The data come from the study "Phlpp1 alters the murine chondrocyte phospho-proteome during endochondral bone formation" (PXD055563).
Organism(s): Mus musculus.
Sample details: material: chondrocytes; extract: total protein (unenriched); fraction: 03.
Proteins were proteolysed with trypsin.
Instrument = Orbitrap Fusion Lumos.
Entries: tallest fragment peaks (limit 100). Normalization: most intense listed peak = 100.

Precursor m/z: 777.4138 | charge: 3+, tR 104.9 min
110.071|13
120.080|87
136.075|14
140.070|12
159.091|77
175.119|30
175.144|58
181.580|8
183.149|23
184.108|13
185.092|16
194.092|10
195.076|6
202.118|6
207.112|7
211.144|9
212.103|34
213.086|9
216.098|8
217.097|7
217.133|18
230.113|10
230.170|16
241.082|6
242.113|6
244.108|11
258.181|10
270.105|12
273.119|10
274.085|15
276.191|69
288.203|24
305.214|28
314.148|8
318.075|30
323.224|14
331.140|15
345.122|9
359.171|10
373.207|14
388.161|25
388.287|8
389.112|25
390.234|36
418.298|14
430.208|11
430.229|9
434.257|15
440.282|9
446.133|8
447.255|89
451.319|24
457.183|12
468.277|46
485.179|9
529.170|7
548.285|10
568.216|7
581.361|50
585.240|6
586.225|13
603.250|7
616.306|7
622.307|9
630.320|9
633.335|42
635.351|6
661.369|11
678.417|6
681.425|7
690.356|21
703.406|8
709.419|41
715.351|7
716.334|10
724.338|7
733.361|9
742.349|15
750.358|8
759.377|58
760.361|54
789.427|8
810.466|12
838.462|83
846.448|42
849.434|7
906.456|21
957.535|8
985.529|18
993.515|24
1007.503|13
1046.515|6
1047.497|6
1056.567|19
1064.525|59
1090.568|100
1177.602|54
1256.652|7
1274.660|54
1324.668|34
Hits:
1. (tmtpro)-YLQEFAPLGTGGGLYHFR (prob. 0.99)
Modified residues: a TMTpro tag on the N-terminus
Share of listed intensity explained: 34%
Cleavages seen: 13 of 17
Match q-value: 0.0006
Protein match: Mannose-1-phosphate guanylyltransferase regulatory subunit alpha (Gmppa, Q922H4)
Protein's organism: Mus musculus
Observed mass: 2329.220 Da
Marked peaks: 120.080 (F immonium), 838.462 (b4), 1064.525 (y10), 1177.602 (y11), 1274.660 (y12), 581.361 (b2), 468.277 (b1), 709.419 (b3), 175.119 (y1), 305.214 (tag ion), 906.456 (y8), 1056.567 (b6), 985.529 (b5), 136.075 (Y immonium), 1007.503 (y9), 110.071 (H immonium), 810.466 (a4), 273.119 (int GTGG), 440.282 (a1), 622.307 (y4), 216.098 (int GTG), 957.535 (a5), 849.434 (y7), 1256.652 (y12-H2O), 681.425 (a3), 1047.497 (y10-NH3), 1046.515 (y10-H2O)